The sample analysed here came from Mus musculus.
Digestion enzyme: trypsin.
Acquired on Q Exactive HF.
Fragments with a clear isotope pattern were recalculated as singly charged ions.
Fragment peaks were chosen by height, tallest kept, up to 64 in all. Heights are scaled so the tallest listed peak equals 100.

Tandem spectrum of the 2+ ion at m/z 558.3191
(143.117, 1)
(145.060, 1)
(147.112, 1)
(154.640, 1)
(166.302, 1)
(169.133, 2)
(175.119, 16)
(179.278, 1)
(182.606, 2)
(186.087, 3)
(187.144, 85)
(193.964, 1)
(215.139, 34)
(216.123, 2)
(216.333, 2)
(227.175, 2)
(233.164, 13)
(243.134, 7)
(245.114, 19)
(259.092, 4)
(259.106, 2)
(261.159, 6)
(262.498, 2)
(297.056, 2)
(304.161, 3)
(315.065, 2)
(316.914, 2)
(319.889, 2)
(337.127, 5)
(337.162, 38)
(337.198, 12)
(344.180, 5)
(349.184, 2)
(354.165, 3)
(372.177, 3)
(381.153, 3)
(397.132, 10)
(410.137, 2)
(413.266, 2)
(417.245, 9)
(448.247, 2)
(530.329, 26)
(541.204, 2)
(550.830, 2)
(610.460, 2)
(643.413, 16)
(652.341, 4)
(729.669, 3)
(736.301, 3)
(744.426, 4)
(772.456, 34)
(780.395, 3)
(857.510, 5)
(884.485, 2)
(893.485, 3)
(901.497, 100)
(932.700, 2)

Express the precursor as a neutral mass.
That works out to 1114.624 Da: (m/z − 1.00728) × 2.

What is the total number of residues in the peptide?
Number of residues: 9.

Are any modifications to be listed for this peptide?
No, there is none to report.

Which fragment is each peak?
  175.119 y(1)
  304.161 y(2)
  417.245 y(3)
  530.329 y(4)
  643.413 y(5)
  772.456 y(6)
  901.497 y(7)
  215.139 b(2)
  344.180 b(3)
  187.144 a(2)
  227.175 IL internal
  243.134 LE internal
  259.092 EE internal
  354.165 LEE-H2O internal
  372.177 LEE internal

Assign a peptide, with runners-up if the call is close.
TLEEILLER
Confidence: 0.99
Runners-up: none in contention

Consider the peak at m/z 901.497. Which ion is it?
m/z 901.497 is identified as y(7), representing the last 7 residues (EEILLER), charge 1+.

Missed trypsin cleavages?
Count: 0.

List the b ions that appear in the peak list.
b2 and b3.